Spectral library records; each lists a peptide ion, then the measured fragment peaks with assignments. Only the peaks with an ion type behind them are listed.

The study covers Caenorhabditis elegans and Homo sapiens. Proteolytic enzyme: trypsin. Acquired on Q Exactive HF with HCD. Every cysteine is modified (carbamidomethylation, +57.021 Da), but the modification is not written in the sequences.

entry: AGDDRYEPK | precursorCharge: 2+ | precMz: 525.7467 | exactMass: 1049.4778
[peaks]
84.045 | 7.09 imm E-H2O
84.081 | 36.96 imm K-NH3
101.071 | 9.86 a2+
101.108 | 8.70 imm K
102.056 | 11.32 imm E
112.087 | 2.93 imm R-NH3
129.066 | 11.90 b2+
129.102 | 50.68 y1-H2O+
130.087 | 15.78 y1-NH3+
136.076 | 6.53 imm Y
147.113 | 47.95 y1+
226.155 | 25.56 y2-H2O+
227.138 | 3.92 y2-NH3+
244.093 | 5.83 b3+
244.166 | 100.00 y2+
355.200 | 5.49 y3-H2O+
390.168 | 4.46 int YEP
404.206 | 11.05 y6++
449.214 | 4.92 int RYE
490.229 | 5.23 y8++
498.193 | 3.14 b5-NH3+
515.221 | 12.16 b5+
516.738 | 3.05 parent-H2O++
564.241 | 15.89 int DRYE
650.293 | 6.29 a6+
678.284 | 8.98 b6+
779.333 | 38.70 a7+
807.327 | 57.37 b7+
979.445 | 4.58 y8+
P(correct): 0.98